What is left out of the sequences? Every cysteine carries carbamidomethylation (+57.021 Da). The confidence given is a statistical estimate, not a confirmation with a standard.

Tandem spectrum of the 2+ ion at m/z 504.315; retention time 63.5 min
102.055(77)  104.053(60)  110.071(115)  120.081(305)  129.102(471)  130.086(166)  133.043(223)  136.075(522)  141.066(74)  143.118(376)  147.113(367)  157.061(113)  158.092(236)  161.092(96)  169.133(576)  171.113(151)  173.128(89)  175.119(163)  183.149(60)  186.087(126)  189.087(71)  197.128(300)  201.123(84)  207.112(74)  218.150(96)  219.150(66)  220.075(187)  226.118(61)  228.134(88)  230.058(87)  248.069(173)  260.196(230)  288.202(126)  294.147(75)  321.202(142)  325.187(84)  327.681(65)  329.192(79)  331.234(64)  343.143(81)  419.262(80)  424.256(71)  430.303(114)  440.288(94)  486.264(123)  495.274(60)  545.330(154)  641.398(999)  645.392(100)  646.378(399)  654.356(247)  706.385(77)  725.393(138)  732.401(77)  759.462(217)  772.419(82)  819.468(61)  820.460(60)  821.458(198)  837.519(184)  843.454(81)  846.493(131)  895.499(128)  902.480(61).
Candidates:
* GLPVPQVVAK (90%)
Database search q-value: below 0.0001 | Neutral mass: 1006.615 Da
Assigned peaks: y(1)-H2O at 129.102 | y(1)-NH3 at 130.086 | a(2) at 143.118 | y(1) at 147.113 | b(2) at 171.113 | y(2)-NH3 at 201.123 | y(2) at 218.150 | y(6)++ at 321.202 | int VPQ at 325.187 | y(8)++ at 419.262 | int VPQV at 424.256 | y(6) at 641.398 | y(8) at 837.519

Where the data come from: Digestion was done with trypsin. Which instrument and fragmentation? Orbitrap Exploris 480 and HCD.